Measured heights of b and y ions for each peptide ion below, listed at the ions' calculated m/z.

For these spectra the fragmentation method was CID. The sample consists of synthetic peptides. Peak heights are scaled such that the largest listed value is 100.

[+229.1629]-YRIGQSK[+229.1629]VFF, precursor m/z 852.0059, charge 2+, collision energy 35
393.234 4 b1
549.335 9 b2
646.398 66 b7++
655.893 5 y9++
662.419 4 b3
695.932 73 b8++
719.440 4 b4
769.481 100 y4
856.513 2 y5
934.531 4 b6
984.572 2 y6
1041.593 13 y7
1154.677 15 y8
1291.789 1 b7
1310.778 2 y9
1390.857 2 b8

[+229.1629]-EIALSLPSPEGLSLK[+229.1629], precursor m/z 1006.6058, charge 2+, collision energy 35
359.213 7 b1
376.276 5 y1
472.297 10 b2
489.360 2 y2
543.334 18 b3
576.392 6 y3
656.418 22 b4
689.476 1 y4
743.450 31 b5
746.497 9 y5
856.534 24 b6
953.587 1 b7
972.593 16 y7
1040.619 5 b8
1059.625 5 y8
1156.677 100 y9
1266.714 3 b10
1269.762 13 y10
1356.794 17 y11
1436.820 3 b12
1469.878 6 y12
1523.852 1 b13
1540.915 6 y13
1636.936 1 b14
1653.999 2 y14

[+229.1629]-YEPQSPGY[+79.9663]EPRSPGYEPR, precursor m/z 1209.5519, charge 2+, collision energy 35
393.234 9 b1
401.214 2 y3
522.276 74 b2
529.773 2 y9++
564.278 2 y4
619.329 4 b3
621.299 6 y5
718.352 55 y6
747.387 24 b4
792.846 5 y13++
805.384 28 y7
807.364 3 b11++
834.419 28 b5
836.362 2 y14++
850.880 3 b12++
899.406 2 b13++
900.391 59 y15++
927.917 2 b14++
931.472 10 b6
948.917 33 y16++
961.485 2 y8
988.494 5 b7
1009.448 4 b15++
1013.439 3 y17++
1058.538 100 y9
1073.970 10 b16++
1122.496 9 b17++
1187.580 13 y10
1231.523 7 b8
1360.566 48 b9
1430.610 2 y11
1457.619 1 b10
1487.631 18 y12
1584.684 25 y13
1613.720 14 b11
1671.716 12 y14
1700.752 6 b12
1797.805 3 b13
1799.775 17 y15
1854.826 3 b14
1896.828 47 y16

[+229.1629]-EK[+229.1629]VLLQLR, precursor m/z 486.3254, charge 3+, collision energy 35
175.119 20 y1
288.203 2 y2
358.739 19 b2++
359.213 15 b1
408.273 34 b3++
416.262 5 y3
464.815 79 b4++
521.357 43 b5++
529.346 23 y4
549.882 16 y7++
585.387 100 b6++
641.929 37 b7++
642.430 52 y5
741.498 8 y6
815.539 2 b3
928.623 1 b4
1041.707 3 b5

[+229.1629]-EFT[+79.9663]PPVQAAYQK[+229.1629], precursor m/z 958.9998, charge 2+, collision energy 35
359.213 3 b1
376.276 4 y1
504.334 1 y2
506.281 2 b2
615.856 1 y9++
667.398 2 y3
687.295 2 b3
738.435 2 y4
784.348 1 b4
809.472 2 y5
937.530 4 y6
1133.652 1 y8
1230.704 100 y9

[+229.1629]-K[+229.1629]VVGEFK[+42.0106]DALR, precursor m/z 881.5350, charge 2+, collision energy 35
288.203 1 y2
359.240 65 y3
474.267 7 y4
486.318 10 b5++
489.256 1 y8++
559.852 11 b6++
587.428 51 b1
588.325 17 y10++
644.905 22 b7++
686.497 30 b2
702.419 100 b8++
737.937 68 b9++
785.565 34 b3
791.441 53 y6
794.479 30 b10++
842.586 16 b4
920.484 7 y7
971.629 40 b5
977.505 37 y8
1076.573 29 y9
1118.697 10 b6
1175.642 42 y10
1288.803 12 b7
1403.830 93 b8
1474.867 7 b9
1587.951 20 b10

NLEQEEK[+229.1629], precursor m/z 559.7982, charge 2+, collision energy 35
228.134 54 b2
357.177 46 b3
376.276 94 y1
381.713 12 y4++
446.235 42 y5++
485.235 22 b4
502.777 32 y6++
505.318 100 y2
614.278 52 b5
634.361 84 y3
743.321 24 b6
762.419 76 y4
891.462 94 y5

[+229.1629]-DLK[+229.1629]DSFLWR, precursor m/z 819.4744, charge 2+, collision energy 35
345.197 5 b1
361.198 1 y2
458.281 2 b2
465.787 5 b4++
474.282 2 y3
509.303 1 b5++
582.837 4 b6++
590.837 4 y7++
621.351 3 y4
639.379 8 b7++
647.379 100 y8++
708.383 84 y5
732.419 13 b8++
823.410 2 y6
930.566 70 b4
1017.598 2 b5
1164.667 2 b6
1180.668 2 y7
1277.751 5 b7
1293.752 6 y8
1463.830 10 b8

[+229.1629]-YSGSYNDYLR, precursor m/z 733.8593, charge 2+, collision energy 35
288.203 1 y2
393.234 14 b1
451.266 77 y3
480.266 7 b2
537.287 4 b3
566.293 4 y4
624.319 7 b4
680.336 3 y5
787.382 7 b5
843.400 3 y6
901.425 7 b6
930.432 3 y7
987.453 11 y8
1016.452 100 b7
1074.485 25 y9
1179.516 16 b8
1292.600 14 b9

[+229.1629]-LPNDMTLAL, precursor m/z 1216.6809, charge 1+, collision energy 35
343.254 3 b1
554.350 3 b3
669.377 81 b4
800.417 19 b5
874.434 30 y8
901.465 33 b6
1014.549 73 b7
1085.586 100 b8

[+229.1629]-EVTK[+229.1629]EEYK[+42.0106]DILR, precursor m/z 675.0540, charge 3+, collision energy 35
288.203 1 y2
359.213 4 b1
401.287 21 y3
458.281 3 b2
516.314 1 y4
523.318 9 b5++
559.329 1 b3
587.840 17 b6++
669.371 3 b7++
732.917 2 y9++
754.424 8 b8++
783.440 5 y10++
811.938 100 b9++
832.975 13 y11++
849.483 6 y6
868.480 13 b10++
916.587 1 b4
925.022 15 b11++
978.525 2 y7
1107.568 1 y8

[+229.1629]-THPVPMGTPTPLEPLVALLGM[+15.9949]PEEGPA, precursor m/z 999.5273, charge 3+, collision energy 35
373.172 2 y4
475.260 1 b7++
525.784 1 b8++
565.330 3 b3
599.267 26 y6
624.834 23 b10++
664.398 13 b4
729.902 18 b12++
746.303 4 y7
761.451 2 b5
794.424 94 b13++
803.324 46 y8
842.950 5 b14++
892.491 3 b6
899.492 14 b15++
916.408 22 y9
949.513 70 b7
984.545 26 b17++
1029.492 9 y10
1041.087 45 b18++
1050.560 5 b8
1097.629 84 b19++
1100.529 39 y11
1126.140 12 b20++
1199.598 100 y12
1248.184 1 b22++
1248.661 1 b10
1312.682 11 y13
1333.682 1 y26++
1377.226 32 b24++
1405.737 33 b25++
1409.734 25 y14
1538.777 5 y15
1587.840 2 b13
1748.914 9 y17
1947.014 1 y19